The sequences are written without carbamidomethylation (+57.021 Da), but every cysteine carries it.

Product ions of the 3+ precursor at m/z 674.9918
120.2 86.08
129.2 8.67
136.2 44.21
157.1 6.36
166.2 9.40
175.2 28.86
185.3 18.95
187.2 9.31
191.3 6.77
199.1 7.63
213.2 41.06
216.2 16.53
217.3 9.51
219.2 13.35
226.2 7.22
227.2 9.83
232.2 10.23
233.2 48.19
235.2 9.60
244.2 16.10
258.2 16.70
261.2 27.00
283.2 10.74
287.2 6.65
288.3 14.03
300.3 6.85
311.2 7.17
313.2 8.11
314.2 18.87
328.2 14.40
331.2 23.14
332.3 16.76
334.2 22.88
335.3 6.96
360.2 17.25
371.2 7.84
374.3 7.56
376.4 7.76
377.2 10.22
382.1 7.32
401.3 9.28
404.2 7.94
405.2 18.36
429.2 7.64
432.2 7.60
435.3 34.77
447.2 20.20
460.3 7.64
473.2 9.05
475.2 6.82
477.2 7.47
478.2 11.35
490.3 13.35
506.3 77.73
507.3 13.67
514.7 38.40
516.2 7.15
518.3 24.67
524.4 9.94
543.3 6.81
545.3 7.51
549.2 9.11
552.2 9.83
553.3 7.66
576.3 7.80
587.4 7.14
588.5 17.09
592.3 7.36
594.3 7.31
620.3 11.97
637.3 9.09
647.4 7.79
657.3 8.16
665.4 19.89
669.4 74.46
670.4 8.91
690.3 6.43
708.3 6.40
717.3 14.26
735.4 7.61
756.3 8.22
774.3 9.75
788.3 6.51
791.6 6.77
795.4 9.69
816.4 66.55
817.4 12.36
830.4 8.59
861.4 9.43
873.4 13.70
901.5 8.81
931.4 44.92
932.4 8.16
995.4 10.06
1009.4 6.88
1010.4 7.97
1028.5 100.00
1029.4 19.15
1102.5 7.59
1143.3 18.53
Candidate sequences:
1) LFADAFSQDPDFYAFIR | 99%
Chemical formula: C97H131N21O27; Calculated mass: 2021.9523 Da; Precursor mass error: +0.6 ppm; Intensity explained: 54%; Precursor neutral mass: 2021.954 Da; Order not shown by the fragments: L1-F2, A3-D4, S7-Q8
Matched peaks: 120.2: imm F | 136.2: imm Y | 157.1: y1-H2O | 175.2: y1 | 233.2: a2 | 261.2: b2 | 288.3: y2 | 314.2: b3-H2O | 429.2: b4-H2O | 435.3: y3 | 447.2: b4 | 506.3: y4 | 507.3: y4 13C | 514.7: y8++ | 518.3: b5 | 647.4: b6-H2O | 665.4: b6 | 669.4: y5 | 670.4: y5 13C | 816.4: y6 | 817.4: y6 13C | 931.4: y7 | 932.4: y7 13C | 995.4: b9 | 1028.5: y8 | 1029.4: y8 13C | 1143.3: y9

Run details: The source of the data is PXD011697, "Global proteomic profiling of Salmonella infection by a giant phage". The sample was sourced from Salmonella phage SPN3US. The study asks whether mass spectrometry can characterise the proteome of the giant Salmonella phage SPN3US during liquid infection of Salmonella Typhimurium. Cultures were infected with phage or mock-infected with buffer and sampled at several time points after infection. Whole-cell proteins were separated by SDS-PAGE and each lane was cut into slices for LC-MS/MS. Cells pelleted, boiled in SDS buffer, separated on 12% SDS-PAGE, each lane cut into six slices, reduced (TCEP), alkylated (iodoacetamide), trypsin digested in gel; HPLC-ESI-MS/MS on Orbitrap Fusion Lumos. The sample: material: cells; medium: M9CA medium with glucose. Enzyme used for proteolysis: trypsin. Data acquired on Orbitrap Fusion Lumos. Fragments were measured at unit resolution, so match them within 0.5 m/z.